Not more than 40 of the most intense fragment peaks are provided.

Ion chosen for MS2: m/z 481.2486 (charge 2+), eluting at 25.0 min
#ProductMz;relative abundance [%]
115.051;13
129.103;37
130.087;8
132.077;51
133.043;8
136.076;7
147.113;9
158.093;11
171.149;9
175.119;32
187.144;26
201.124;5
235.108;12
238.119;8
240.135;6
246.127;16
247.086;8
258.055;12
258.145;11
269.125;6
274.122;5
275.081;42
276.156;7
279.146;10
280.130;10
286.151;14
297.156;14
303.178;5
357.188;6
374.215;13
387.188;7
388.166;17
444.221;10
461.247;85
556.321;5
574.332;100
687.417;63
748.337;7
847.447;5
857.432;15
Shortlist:
* NC[+57.0215]LISAQR (prob. 99%)
Mods: carbamidomethylation on C2
Chemical formula: C38H68N14O13S
Share of listed intensity explained: 63%
Cleavages seen: 7 of 7
Protein match: Inactive tyrosine-protein kinase 7 (Ptk7, Q8BKG3)
Location: 927-934
Precursor neutral mass: 960.483 Da
Order not shown by the fragments: none
Fragment ions: 133.043 = imm C(cam), 158.093 = y1-17, 175.119 = y1, 201.124 = internal-IS, 246.127 = internal-C[+57.0215]L-28, 247.086 = a2, 258.055 = b2-17, 274.122 = internal-C[+57.0215]L, 275.081 = b2, 286.151 = y2-17, 303.178 = y2, 357.188 = y3-17, 374.215 = y3, 388.166 = b3, 444.221 = y4-17, 461.247 = y4, 556.321 = y5-18, 574.332 = y5, 687.417 = y6, 847.447 = y7

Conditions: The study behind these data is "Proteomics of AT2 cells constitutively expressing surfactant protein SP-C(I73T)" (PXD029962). The sample derives from Mus musculus. Sample conditions: strain: C57BL/6J; material: isolated lung alveolar type 2 cells; genotype: Sftpc I73T knock-in with Emc3 deletion in AT2 cells (I73T/CreERT;Emc3 flox/flox). Enzyme used for proteolysis: trypsin. Peptides were fragmented with HCD and the spectra were recorded on Q Exactive HF.